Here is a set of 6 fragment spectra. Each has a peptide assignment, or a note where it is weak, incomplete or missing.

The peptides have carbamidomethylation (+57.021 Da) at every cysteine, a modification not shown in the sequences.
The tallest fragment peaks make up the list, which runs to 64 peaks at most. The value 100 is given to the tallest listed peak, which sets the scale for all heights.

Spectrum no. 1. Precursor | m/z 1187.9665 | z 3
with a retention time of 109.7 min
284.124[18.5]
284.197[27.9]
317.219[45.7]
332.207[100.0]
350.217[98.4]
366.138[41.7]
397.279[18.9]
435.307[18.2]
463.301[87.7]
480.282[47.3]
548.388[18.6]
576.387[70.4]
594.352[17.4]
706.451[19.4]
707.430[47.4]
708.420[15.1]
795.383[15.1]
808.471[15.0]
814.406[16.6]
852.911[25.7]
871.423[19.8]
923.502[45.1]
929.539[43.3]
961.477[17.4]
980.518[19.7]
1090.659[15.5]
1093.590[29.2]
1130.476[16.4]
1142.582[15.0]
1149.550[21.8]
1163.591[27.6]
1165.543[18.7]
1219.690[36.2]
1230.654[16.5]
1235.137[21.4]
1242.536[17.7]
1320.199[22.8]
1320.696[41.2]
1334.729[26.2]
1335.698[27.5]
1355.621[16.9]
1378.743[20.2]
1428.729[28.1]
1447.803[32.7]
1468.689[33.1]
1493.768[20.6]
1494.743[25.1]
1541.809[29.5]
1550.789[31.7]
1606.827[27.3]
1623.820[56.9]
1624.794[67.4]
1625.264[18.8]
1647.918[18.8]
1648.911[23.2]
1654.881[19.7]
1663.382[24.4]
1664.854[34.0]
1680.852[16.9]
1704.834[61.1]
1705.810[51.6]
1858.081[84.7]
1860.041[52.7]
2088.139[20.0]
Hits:
- HVIILMTDGLHNMGGDPITVIDEIRDLLYIGK | 99%
Calculated monoisotopic mass: 3560.8735 Da | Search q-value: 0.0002 | Measured neutral mass: 3560.878 Da
Identified fragments: 317.219 -> y3 | 480.282 -> y4 | 706.451 -> y6 | 1090.659 -> y9 | 1219.690 -> y10 | 1334.729 -> y11 | 1447.803 -> y12 | 1647.918 -> y14 | 1858.081 -> y16 | 929.539 -> y16²⁺ | 1235.137 -> y22²⁺ | 1320.199 -> y24²⁺ | 1493.768 -> y27²⁺ | 1606.827 -> y29²⁺ | 1663.382 -> y30²⁺ | 350.217 -> b3 | 463.301 -> b4 | 576.387 -> b5 | 707.430 -> b6 | 808.471 -> b7 | 923.502 -> b8 | 980.518 -> b9 | 1093.590 -> b10 | 1230.654 -> b11 | 1704.834 -> b16 | 852.911 -> b16²⁺ | 1428.729 -> b26²⁺ | 1541.809 -> b28²⁺ | 1654.881 -> y30-NH3²⁺ | 332.207 -> b3-H2O | 1163.591 -> b22-NH3²⁺ | 435.307 -> a4 | 548.388 -> a5 | 1320.696 -> y24²⁺ isotope | 1648.911 -> y14 isotope

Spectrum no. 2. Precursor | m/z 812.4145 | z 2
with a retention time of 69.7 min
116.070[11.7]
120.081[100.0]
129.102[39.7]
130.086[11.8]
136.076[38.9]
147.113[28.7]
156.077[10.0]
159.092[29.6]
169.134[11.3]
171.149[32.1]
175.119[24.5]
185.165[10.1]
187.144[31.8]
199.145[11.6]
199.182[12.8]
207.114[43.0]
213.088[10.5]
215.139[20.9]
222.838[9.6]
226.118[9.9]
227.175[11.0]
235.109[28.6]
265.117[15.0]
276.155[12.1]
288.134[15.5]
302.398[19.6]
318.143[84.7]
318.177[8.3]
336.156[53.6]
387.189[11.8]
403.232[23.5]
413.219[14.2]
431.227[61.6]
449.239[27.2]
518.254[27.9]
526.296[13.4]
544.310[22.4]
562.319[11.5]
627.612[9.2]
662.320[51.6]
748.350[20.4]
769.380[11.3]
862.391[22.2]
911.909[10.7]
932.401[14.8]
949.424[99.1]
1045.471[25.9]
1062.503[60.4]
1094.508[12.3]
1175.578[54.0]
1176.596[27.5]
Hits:
- SFTILLSNTENQEK | 99%
Calculated monoisotopic mass: 1622.8152 Da | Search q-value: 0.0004 | Measured neutral mass: 1622.814 Da
Identified fragments: 147.113 -> y1 | 276.155 -> y2 | 518.254 -> y4 | 748.350 -> y6 | 862.391 -> y7 | 949.424 -> y8 | 1062.503 -> y9 | 1175.578 -> y10 | 235.109 -> b2 | 336.156 -> b3 | 449.239 -> b4 | 562.319 -> b5 | 129.102 -> y1-H2O | 130.086 -> y1-NH3 | 387.189 -> y3-NH3 | 932.401 -> y8-NH3 | 1045.471 -> y9-NH3 | 318.143 -> b3-H2O | 431.227 -> b4-H2O | 544.310 -> b5-H2O | 207.114 -> a2 | 187.144 -> internal TI-CO | 199.182 -> internal IL-CO | 215.139 -> internal TI | 227.175 -> internal IL | 120.081 -> imm. F

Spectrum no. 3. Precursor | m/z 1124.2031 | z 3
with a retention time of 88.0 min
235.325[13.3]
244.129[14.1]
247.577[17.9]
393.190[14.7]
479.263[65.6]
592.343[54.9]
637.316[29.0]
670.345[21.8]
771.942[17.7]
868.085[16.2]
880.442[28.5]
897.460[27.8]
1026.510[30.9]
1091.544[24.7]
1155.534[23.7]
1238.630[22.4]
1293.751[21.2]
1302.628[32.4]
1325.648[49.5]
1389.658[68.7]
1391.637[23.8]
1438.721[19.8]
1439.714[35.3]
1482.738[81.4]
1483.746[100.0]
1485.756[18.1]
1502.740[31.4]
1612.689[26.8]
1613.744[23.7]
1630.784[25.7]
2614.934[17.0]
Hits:
- VIEHIM[Oxidation]EDLDTNADKQLSFEEFIMLM[Oxidation]AR | 80%
- VIEHIM[Oxidation]EDLDTNADKQLSFEEFIM[Oxidation]LMAR | 5%
Measured neutral mass: 3369.587 Da
Identified fragments (top candidate): 393.190 -> y3 | 637.316 -> y5 | 897.460 -> y7 | 1026.510 -> y8 | 1155.534 -> y9 | 1302.628 -> y10 | 1389.658 -> y11 | 1502.740 -> y12 | 1630.784 -> y13 | 479.263 -> b4 | 592.343 -> b5 | 1612.689 -> b14 | 880.442 -> y7-NH3 | 1325.648 -> y11-CH4SO | 1613.744 -> y13-NH3 | 244.129 -> internal DK

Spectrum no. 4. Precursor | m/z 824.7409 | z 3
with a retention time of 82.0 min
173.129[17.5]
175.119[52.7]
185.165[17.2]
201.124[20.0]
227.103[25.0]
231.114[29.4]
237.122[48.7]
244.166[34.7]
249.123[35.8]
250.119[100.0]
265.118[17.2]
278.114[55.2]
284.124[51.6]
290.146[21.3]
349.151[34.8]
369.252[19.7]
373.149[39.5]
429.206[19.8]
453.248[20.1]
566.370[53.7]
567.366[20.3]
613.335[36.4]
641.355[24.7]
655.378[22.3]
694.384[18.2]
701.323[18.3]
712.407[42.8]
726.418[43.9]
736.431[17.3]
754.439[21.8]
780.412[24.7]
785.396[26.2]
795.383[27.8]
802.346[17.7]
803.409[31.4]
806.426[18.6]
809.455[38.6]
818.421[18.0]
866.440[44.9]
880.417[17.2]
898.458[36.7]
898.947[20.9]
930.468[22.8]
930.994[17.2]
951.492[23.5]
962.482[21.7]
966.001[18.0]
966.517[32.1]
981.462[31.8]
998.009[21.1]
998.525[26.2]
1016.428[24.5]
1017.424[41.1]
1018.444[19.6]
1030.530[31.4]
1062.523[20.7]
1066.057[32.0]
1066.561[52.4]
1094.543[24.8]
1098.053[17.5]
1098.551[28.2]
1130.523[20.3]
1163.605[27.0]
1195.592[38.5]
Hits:
- NYAEAKDVFLGM[Oxidation]FLYEYARR | 90%
Calculated monoisotopic mass: 2471.1944 Da | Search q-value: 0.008 | Measured neutral mass: 2471.201 Da
Identified fragments: 175.119 -> y1 | 898.458 -> y14²⁺ | 962.482 -> y15²⁺ | 998.009 -> y16²⁺ | 1062.523 -> y17²⁺ | 1098.053 -> y18²⁺ | 278.114 -> b2 | 349.151 -> b3 | 1030.530 -> y17-CH4SO²⁺ | 1066.057 -> y18-CH4SO²⁺ | 250.119 -> a2 | 803.409 -> parent-CH4SO³⁺ | 1066.561 -> y18-CH4SO²⁺ isotope | 1098.551 -> y18²⁺ isotope

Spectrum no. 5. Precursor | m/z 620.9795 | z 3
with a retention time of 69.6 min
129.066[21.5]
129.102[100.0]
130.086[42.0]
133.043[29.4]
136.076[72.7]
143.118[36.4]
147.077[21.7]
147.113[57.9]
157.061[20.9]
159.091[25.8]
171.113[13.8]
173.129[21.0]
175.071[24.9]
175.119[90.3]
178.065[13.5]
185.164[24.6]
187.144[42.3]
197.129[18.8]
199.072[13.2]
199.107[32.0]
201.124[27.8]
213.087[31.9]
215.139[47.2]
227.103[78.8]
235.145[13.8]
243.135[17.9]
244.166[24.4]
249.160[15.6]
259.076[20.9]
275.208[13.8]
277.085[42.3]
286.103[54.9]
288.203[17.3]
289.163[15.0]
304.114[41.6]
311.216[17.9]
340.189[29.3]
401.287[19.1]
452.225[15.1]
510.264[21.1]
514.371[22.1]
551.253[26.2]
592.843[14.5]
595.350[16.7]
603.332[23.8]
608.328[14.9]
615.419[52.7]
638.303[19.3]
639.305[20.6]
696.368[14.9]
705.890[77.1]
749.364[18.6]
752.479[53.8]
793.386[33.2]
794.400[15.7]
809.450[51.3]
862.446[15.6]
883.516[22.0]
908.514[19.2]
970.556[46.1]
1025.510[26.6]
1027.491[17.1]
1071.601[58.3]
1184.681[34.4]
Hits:
- SSEM[Oxidation]PELTSMHTLLLR | 99%
Calculated monoisotopic mass: 1859.9121 Da | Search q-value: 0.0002 | Measured neutral mass: 1859.917 Da
Identified fragments: 175.119 -> y1 | 288.203 -> y2 | 401.287 -> y3 | 514.371 -> y4 | 615.419 -> y5 | 752.479 -> y6 | 883.516 -> y7 | 970.556 -> y8 | 1071.601 -> y9 | 1184.681 -> y10 | 592.843 -> y10²⁺ | 705.890 -> y12²⁺ | 175.071 -> b2 | 304.114 -> b3 | 157.061 -> b2-H2O | 286.103 -> b3-H2O | 147.077 -> a2 | 340.189 -> internal PEL

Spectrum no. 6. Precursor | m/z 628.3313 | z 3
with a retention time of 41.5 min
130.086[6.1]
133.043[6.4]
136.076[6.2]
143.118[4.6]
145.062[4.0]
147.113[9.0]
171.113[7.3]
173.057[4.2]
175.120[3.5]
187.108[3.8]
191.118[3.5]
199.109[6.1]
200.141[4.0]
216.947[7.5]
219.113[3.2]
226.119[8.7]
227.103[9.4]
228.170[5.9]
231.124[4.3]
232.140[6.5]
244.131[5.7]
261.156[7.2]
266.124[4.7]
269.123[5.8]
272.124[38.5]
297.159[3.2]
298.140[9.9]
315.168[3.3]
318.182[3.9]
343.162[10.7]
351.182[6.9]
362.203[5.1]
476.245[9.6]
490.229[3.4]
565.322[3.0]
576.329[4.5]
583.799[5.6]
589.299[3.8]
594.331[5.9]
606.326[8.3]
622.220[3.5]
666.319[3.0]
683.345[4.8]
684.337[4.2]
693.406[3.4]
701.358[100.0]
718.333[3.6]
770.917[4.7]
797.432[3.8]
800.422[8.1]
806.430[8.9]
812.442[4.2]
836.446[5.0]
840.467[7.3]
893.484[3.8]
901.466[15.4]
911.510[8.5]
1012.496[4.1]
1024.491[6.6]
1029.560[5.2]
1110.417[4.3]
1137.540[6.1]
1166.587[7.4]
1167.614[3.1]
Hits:
- GDVAFVKHQTVPQNTGGK | 99%
Calculated monoisotopic mass: 1881.9697 Da | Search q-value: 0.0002 | Measured neutral mass: 1881.972 Da
Identified fragments: 147.113 -> y1 | 261.156 -> y3 | 362.203 -> y4 | 476.245 -> y5 | 701.358 -> y7 | 351.182 -> y7²⁺ | 800.422 -> y8 | 901.466 -> y9 | 1166.587 -> y11 | 583.799 -> y11²⁺ | 770.917 -> y14²⁺ | 806.430 -> y15²⁺ | 173.057 -> b2 | 272.124 -> b3 | 343.162 -> b4 | 490.229 -> b5 | 589.299 -> b6 | 130.086 -> y1-NH3 | 187.108 -> y2-NH3 | 683.345 -> y7-H2O | 684.337 -> y7-NH3 | 1012.496 -> y10-NH3 | 797.432 -> y15-H2O²⁺ | 836.446 -> b8-H2O | 145.062 -> a2 | 244.131 -> a3 | 315.168 -> a4 | 143.118 -> internal VA-CO | 171.113 -> internal VA | 191.118 -> internal AF-CO | 219.113 -> internal AF | 226.119 -> internal PQ | 228.170 -> internal VK | 266.124 -> internal HQ | 318.182 -> internal VAF

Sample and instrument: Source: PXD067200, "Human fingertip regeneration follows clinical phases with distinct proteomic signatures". Sample source (organism): Homo sapiens. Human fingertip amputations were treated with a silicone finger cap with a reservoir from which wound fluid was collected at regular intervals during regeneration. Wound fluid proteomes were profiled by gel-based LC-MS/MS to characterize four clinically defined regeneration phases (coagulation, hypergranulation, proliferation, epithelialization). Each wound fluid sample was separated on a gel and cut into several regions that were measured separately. The protease here was trypsin. Data were collected on Q Exactive HF.